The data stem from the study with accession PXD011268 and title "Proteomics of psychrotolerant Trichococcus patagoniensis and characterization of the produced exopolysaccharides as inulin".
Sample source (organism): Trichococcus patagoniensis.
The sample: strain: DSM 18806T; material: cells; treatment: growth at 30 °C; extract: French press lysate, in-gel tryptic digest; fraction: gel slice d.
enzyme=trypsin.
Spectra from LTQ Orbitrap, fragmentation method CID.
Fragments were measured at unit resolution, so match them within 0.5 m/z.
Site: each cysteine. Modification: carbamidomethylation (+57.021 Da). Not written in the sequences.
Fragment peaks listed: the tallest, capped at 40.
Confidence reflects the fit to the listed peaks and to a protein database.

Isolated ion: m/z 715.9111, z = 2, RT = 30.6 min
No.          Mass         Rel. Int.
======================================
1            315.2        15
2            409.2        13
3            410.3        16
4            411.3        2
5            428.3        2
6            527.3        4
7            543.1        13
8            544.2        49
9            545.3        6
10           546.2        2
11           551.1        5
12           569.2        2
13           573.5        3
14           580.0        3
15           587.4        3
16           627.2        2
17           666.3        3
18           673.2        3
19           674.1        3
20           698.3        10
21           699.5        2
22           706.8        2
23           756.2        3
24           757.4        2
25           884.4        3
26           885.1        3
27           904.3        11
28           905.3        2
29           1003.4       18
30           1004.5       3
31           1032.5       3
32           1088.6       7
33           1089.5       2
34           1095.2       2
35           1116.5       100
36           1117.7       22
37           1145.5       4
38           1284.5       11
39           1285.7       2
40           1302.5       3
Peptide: VWIYRGEVLPAK
Confidence in the match: high
Chemical formula: C69H107N17O16; Precursor mass error: -0.4 ppm; Share of listed intensity explained: 76%; Backbone bonds with an ion: 7 of 11; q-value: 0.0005; From protein: Small ribosomal subunit protein uS3 (rpsC, A0A2T5IP89); Residues: 199-210; Protein's organism: Trichococcus patagoniensis; Measured neutral mass: 1429.808 Da; Residues the ladder does not order: Y4-E7, P10-A11
Peak labels: 315.2 is y3, 410.3 is y4-H2O, 411.3 is y4-H2O isotope, 428.3 is y4, 527.3 is y5, 544.2 is b4-H2O, 545.3 is b4-H2O isotope, 666.3 is y11^2, 904.3 is b7, 905.3 is b7 isotope, 1003.4 is b8, 1004.5 is b8 isotope, 1032.5 is y9, 1088.6 is a9, 1116.5 is b9, 1117.7 is b9 isotope, 1145.5 is y10, 1284.5 is b11